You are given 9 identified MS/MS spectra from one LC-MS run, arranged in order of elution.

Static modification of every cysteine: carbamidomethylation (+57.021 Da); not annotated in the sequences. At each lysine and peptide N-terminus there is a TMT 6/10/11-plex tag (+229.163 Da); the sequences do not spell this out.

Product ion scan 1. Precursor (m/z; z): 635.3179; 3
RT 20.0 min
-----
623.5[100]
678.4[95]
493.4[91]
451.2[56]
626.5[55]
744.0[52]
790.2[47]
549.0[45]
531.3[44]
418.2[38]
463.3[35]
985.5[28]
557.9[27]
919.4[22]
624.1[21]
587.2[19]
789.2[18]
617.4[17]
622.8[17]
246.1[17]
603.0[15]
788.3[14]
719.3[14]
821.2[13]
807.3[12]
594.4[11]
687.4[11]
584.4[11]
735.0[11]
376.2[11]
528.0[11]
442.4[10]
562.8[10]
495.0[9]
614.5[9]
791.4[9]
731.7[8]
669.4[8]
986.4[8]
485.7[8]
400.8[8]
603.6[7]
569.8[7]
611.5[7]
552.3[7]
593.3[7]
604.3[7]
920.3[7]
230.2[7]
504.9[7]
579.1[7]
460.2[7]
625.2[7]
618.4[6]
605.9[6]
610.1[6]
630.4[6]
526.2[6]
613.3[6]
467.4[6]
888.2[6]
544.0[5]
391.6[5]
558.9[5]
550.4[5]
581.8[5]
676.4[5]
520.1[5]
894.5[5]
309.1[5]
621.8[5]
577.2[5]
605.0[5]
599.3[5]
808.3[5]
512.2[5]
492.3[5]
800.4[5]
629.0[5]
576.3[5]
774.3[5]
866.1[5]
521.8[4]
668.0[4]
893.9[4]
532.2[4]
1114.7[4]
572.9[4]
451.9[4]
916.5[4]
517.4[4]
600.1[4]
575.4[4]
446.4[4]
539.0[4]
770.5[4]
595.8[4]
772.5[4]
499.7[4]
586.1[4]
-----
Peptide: DCVDAPTQGTVLGDAR
Estimated confidence: secure, 99%
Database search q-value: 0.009
Annotation: y2 246.1, y4 418.2, y5 531.3, y5 isotope 532.2, y11²⁺ 557.9, a3 576.3, y12-H2O²⁺ 584.4, b9²⁺ 587.2, y12²⁺ 593.3, b3 604.3, y6 630.4, b11-H2O²⁺ 678.4, b11²⁺ 687.4, b4 719.3, b12-H2O²⁺ 735.0, b12²⁺ 744.0, y8 788.3, b5 790.2, b5 isotope 791.4, y9 916.5

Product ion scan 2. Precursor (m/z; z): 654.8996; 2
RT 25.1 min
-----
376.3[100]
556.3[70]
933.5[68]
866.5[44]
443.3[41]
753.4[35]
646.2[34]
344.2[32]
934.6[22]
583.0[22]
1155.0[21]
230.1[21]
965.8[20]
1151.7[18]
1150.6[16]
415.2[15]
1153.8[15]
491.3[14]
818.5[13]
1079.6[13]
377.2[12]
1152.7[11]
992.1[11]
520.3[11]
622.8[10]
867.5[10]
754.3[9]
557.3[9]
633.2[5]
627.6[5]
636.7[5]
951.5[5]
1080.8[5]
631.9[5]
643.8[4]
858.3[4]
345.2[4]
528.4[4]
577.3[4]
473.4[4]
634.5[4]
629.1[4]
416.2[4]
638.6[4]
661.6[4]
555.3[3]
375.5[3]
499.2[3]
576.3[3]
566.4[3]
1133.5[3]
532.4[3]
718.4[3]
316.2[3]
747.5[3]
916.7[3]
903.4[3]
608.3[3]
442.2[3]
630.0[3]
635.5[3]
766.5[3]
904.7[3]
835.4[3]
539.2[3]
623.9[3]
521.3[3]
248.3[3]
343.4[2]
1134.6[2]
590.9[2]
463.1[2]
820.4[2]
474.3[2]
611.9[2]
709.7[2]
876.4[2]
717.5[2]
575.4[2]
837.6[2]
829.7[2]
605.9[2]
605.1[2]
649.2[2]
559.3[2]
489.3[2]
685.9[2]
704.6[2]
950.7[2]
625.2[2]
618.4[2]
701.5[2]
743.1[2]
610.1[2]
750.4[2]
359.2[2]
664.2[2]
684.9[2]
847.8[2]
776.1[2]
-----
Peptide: NVLVYDK
Estimated confidence: probable, 90%
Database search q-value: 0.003
Annotation: a1 316.2, b1 344.2, y1 376.3, y1 isotope 377.2, a2 415.2, b2 443.3, y2-H2O 473.4, y2 491.3, a3 528.4, b3 556.3, b3 isotope 557.3, precursor-H2O²⁺ 646.2, y4 753.4, y4 isotope 754.3, b5 818.5, y5 866.5, y5 isotope 867.5, b6 933.5, b6 isotope 934.6

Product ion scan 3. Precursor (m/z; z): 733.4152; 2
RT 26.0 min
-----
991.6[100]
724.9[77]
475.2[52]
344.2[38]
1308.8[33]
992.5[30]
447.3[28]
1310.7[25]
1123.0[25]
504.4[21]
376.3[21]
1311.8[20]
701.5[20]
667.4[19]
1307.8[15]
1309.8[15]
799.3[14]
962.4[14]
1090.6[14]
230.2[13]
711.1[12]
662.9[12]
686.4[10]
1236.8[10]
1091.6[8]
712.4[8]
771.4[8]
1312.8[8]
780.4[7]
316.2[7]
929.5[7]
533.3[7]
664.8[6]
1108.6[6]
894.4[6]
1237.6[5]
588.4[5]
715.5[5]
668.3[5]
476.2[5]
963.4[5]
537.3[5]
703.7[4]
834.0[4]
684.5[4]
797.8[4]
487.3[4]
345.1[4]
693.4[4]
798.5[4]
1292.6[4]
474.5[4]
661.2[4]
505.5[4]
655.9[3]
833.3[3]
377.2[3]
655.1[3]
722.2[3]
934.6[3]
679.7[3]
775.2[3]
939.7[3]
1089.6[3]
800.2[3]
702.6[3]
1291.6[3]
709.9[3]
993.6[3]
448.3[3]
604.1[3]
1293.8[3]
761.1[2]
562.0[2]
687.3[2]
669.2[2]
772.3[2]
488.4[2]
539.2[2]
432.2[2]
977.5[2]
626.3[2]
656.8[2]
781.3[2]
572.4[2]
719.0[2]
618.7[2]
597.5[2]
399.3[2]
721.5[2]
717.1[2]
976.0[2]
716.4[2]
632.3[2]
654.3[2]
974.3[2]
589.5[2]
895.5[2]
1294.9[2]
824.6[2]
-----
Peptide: FCPSIQGAK
Estimated confidence: secure, 98%
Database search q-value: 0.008
Annotation: y1 376.3, y2 447.3, y2 isotope 448.3, y3-NH3 487.3, y3 504.4, y3 isotope 505.5, b2 537.3, b4 721.5, y7 929.5, b6 962.4, b6 isotope 963.4, a7 991.6, y8 1089.6, b8 1090.6, b8 isotope 1091.6

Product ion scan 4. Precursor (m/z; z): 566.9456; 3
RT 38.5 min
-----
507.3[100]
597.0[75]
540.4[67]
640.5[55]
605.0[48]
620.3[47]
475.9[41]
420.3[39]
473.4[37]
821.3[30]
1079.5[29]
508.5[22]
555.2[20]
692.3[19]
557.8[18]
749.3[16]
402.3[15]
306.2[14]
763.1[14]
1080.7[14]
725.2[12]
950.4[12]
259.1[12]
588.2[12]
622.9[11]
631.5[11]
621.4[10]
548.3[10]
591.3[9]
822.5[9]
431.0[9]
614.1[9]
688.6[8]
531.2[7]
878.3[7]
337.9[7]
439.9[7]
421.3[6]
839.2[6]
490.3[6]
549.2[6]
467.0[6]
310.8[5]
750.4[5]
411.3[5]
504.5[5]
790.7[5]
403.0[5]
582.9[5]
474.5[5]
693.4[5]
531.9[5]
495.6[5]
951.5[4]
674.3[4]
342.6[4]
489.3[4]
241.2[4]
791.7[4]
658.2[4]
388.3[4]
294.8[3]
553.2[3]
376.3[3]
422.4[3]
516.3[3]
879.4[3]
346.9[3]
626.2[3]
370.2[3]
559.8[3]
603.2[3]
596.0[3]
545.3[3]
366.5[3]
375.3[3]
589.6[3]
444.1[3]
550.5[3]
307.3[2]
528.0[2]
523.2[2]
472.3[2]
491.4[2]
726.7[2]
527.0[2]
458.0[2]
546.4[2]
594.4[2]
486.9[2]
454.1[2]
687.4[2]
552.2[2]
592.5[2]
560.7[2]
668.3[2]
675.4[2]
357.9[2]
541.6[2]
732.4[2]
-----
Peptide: VDFTEEEISNMR
Estimated confidence: secure, 99%
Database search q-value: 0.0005
Annotation: y2 306.2, y3-H2O 402.3, y3 420.3, y3 isotope 421.3, b6²⁺ 475.9, y4 507.3, y4 isotope 508.5, b7²⁺ 540.4, y9²⁺ 555.2, b3 591.3, b8²⁺ 597.0, y5 620.3, y5 isotope 621.4, b9-H2O²⁺ 631.5, b9²⁺ 640.5, b4 692.3, b4 isotope 693.4, y6 749.3, y6 isotope 750.4, b11²⁺ 763.1, b5 821.3, b5 isotope 822.5, y7 878.3, y7 isotope 879.4, b6 950.4, b6 isotope 951.5, b7 1079.5, b7 isotope 1080.7

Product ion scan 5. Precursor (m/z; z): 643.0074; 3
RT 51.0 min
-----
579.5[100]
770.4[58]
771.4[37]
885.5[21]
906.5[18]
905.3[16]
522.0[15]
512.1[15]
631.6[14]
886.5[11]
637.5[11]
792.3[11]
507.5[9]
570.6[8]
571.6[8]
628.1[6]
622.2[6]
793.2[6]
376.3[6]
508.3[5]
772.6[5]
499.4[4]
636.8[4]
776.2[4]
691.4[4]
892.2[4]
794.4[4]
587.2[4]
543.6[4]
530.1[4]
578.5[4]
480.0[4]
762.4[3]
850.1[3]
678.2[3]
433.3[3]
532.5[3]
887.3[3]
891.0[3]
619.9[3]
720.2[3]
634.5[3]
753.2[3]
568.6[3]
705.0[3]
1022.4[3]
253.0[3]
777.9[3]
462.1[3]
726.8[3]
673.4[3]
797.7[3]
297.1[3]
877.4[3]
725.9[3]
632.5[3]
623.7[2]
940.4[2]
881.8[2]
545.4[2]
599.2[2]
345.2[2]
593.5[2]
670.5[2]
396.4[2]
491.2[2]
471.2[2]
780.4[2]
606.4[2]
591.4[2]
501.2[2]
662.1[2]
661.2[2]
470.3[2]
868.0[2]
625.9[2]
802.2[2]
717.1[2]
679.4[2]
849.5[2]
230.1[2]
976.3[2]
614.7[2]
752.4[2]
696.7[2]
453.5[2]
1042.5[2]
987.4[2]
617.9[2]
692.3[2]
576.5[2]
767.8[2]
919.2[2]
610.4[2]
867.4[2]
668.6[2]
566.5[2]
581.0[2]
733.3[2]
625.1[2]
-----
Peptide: DFWNLHDPTALNVR
Estimated confidence: secure, 99%
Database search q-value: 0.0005
Annotation: b1 345.2, y4 501.2, y9²⁺ 512.1, b6²⁺ 522.0, b7-H2O²⁺ or b7-NH3²⁺ 570.6, b7²⁺ 579.5, y6 673.4, y7 or b11²⁺ 770.4, b4 792.3, b4 isotope 793.2, y8 885.5, y8 isotope 886.5, b5 905.3, b6 1042.5

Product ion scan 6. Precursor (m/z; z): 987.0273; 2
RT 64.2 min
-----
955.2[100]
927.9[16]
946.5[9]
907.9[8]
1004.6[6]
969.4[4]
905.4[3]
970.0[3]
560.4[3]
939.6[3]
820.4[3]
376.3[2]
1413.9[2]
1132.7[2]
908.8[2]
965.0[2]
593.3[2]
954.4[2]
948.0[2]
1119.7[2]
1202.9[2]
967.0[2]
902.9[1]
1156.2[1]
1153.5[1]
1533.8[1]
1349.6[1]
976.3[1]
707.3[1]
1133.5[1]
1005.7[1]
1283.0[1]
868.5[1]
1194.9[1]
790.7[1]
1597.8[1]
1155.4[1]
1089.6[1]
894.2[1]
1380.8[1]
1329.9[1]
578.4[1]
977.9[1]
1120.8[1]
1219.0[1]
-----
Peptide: SYLNM(+15.99)DAIMEAIK
Estimated confidence: probable, 90%
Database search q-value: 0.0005
Annotation: y1 376.3, y3 560.4, y5 820.4, b6 969.4, y7 1004.6, y7 isotope 1005.7, b10 1413.9

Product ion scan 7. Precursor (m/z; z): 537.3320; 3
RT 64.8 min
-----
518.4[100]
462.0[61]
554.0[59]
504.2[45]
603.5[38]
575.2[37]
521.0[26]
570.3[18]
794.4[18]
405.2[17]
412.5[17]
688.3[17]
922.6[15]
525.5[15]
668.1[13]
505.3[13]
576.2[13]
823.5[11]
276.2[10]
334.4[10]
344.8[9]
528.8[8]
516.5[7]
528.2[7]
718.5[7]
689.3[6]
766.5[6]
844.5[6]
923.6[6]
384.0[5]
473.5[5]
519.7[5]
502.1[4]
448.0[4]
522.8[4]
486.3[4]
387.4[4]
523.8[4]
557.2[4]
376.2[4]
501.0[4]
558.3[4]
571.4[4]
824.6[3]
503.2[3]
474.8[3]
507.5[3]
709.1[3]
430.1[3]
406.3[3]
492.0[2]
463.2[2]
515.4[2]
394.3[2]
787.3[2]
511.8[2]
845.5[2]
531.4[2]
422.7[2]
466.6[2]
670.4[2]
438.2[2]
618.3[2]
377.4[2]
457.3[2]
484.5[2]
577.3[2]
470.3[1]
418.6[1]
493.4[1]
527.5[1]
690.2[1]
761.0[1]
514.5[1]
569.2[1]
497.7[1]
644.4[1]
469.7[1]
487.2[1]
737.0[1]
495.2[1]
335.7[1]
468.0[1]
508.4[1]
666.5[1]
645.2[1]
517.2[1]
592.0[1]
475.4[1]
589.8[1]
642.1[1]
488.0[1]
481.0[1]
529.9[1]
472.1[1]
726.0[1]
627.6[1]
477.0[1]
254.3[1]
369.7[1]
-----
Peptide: LGGIPVGVIAVETR
Estimated confidence: secure, 99%
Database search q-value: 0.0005
Annotation: y2 276.2, y6²⁺ 344.8, y7²⁺ 394.3, y3 405.2, y3 isotope 406.3, b7²⁺ 412.5, b8²⁺ 462.0, y4-H2O 486.3, y4-H2O isotope 487.2, y4 504.2, y4 isotope 505.3, b9²⁺ 518.4, y10²⁺ 521.0, b10²⁺ 554.0, b4 570.3, b4 isotope 571.4, y5 575.2, y5 isotope 576.2, b11²⁺ 603.5, b12²⁺ 668.1, y6 688.3, y6 isotope 689.3, b13²⁺ 718.5, b6 766.5, y7 787.3, b7 823.5, b7 isotope 824.6, y8 844.5, y8 isotope 845.5, b8 922.6, b8 isotope 923.6

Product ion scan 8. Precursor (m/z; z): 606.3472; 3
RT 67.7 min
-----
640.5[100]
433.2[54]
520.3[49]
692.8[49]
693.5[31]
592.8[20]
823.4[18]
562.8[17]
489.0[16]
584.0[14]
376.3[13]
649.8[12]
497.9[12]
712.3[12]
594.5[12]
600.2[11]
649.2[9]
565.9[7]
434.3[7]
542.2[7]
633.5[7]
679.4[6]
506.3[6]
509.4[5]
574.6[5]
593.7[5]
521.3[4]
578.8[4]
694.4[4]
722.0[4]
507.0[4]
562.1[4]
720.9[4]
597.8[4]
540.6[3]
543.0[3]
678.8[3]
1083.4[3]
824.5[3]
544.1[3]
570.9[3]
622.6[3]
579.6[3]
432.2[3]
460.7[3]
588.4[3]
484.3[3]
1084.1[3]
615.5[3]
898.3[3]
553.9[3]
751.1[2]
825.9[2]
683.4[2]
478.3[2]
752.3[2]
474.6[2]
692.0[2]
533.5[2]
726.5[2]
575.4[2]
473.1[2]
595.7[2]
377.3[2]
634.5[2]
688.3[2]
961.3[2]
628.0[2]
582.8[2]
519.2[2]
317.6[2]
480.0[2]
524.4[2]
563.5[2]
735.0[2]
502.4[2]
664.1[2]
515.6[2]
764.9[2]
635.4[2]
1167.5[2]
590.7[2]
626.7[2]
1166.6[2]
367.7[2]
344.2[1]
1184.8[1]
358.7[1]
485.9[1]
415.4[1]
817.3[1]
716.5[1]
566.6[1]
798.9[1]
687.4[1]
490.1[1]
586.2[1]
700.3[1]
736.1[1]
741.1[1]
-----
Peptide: FVFEAPYTLSGK
Estimated confidence: secure, 99%
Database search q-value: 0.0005
Annotation: y1 376.3, y2 433.2, y2 isotope 434.3, y7-H2O²⁺ 489.0, y7²⁺ 497.9, y3 520.3, y3 isotope 521.3, b8-H2O²⁺ 584.0, b8²⁺ 592.8, y9²⁺ 597.8, y4 633.5, y4 isotope 634.5, b9-H2O²⁺ 640.5, b9²⁺ 649.8, b10²⁺ 692.8, y11²⁺ 720.9, b5 823.4, b5 isotope 824.5

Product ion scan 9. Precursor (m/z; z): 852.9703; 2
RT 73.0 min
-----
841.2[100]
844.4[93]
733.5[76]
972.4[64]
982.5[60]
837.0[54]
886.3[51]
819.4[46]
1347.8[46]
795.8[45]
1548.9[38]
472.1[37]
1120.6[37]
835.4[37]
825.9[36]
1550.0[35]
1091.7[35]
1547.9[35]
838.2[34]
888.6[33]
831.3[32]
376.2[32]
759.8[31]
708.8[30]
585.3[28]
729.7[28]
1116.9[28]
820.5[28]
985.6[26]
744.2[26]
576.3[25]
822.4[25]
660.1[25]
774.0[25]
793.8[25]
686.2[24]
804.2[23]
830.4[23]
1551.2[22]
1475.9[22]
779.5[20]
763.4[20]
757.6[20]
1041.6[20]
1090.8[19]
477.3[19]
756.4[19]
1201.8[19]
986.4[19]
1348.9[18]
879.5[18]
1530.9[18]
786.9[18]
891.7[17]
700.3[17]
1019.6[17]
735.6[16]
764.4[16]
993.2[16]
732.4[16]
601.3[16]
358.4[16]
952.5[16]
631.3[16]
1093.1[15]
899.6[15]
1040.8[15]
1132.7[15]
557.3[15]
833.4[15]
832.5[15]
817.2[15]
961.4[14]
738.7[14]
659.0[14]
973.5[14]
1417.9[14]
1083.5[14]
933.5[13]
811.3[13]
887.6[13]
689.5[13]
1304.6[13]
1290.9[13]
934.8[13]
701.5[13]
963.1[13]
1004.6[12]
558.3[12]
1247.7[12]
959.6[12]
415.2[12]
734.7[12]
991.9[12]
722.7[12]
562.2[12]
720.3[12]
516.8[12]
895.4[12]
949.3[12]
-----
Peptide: QGGITAEVMMGILR
Estimated confidence: secure, 99%
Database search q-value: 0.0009
Annotation: b2 415.2, b3 472.1, a4 557.3, b4 585.3, b5 686.2, y6 720.3, y7 819.4, y7 isotope 820.5, b7 886.3, b8 985.6, b8 isotope 986.4, y9 1019.6, y10 1120.6, b10 1247.7, b11 1304.6, y13 1347.8, y13 isotope 1348.9, b13 1530.9

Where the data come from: The sample derives from Homo sapiens. Doxycycline-induced AT1R-APEX cells, biotin-phenol/H2O2 labeling, TCA precipitation, streptavidin enrichment, LysC/trypsin on-bead digestion, SL-TMT labeling and pooling, Sep-Pak C18; Orbitrap Fusion / Fusion Lumos LC-MS/MS. Sample conditions: material: cells (streptavidin-enriched proximity-labeled proteins); genotype: doxycycline-inducible AT1R-APEX overexpression; extract: biotin-streptavidin enrichment; method: TMT multiplexed labeling, Orbitrap. Proteolytic enzyme: trypsin. Fragmentation type: CID. Fragment m/z values are accurate only to about 0.5.